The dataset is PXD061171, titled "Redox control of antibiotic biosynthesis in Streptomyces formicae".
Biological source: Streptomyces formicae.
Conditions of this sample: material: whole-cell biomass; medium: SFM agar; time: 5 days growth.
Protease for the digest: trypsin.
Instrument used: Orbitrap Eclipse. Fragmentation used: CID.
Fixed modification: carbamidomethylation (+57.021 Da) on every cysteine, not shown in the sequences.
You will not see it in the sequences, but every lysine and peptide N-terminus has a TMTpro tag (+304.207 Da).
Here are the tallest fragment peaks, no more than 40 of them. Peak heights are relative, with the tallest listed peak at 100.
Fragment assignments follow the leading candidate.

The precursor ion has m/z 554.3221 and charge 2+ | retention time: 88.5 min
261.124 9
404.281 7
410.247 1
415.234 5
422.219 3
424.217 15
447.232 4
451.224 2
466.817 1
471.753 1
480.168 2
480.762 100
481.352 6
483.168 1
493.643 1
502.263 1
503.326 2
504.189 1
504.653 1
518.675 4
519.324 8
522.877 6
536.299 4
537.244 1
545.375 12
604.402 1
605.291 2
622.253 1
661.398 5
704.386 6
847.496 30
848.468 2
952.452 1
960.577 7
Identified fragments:
b1: 404.281
y5: 605.291
b5: 847.496
b6: 960.577
Interpretation: VVGTWLE
Probability: 0.99
PTMs: only the fixed ones | Theoretical neutral mass: 1106.6297 Da | Precursor error: -0.0 ppm | Matched intensity: 18% | From protein: Secreted protein (KY5_0778c, A0A291Q2S8) | Position in protein: 109-115 | Precursor neutral mass: 1106.630 Da